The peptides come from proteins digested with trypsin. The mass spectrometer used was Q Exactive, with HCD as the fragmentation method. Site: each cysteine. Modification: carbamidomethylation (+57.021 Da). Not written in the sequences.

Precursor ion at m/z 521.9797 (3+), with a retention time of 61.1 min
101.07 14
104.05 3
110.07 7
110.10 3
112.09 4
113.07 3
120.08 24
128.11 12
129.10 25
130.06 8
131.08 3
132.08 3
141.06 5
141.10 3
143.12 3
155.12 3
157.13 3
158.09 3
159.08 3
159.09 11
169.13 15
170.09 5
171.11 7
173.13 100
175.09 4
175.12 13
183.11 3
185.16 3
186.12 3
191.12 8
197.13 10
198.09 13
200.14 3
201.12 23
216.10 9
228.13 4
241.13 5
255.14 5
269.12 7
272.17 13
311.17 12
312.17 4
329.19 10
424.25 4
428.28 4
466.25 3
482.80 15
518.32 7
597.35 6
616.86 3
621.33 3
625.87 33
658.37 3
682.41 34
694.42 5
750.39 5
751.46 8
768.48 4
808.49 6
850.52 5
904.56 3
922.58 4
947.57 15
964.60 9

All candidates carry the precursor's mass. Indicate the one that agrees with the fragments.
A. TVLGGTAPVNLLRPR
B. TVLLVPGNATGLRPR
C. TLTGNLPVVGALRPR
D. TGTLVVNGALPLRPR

It is A, TVLGGTAPVNLLRPR. Matches among the b and y ions: 10 for A, 5 for B, 5 for C and 3 for D.

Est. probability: 99%
Peaks accounted for: 175.12: y1; 272.17: y2; 768.48: y6; 964.60: y8; 482.80: y8²⁺; 518.32: y9²⁺; 597.35: y11²⁺; 625.87: y12²⁺; 682.41: y13²⁺; 201.12: b2; 158.09: y1-NH3; 255.14: y2-NH3; 751.46: y6-NH3; 850.52: y7-NH3; 947.57: y8-NH3; 616.86: y12-H2O²⁺; 183.11: b2-H2O; 173.13: a2; 131.08: int GT-CO; 141.06: int GT-H2O; 143.12: int LG-CO; 159.08: int GT; 169.13: int PV-CO; 171.11: int LG; 197.13: int PV; 198.09: int GGT-H2O; 200.14: int NL-CO; 216.10: int GGT; 228.13: int NL; 311.17: int PVN; 424.25: int PVNL; 112.09: R-NH3 immonium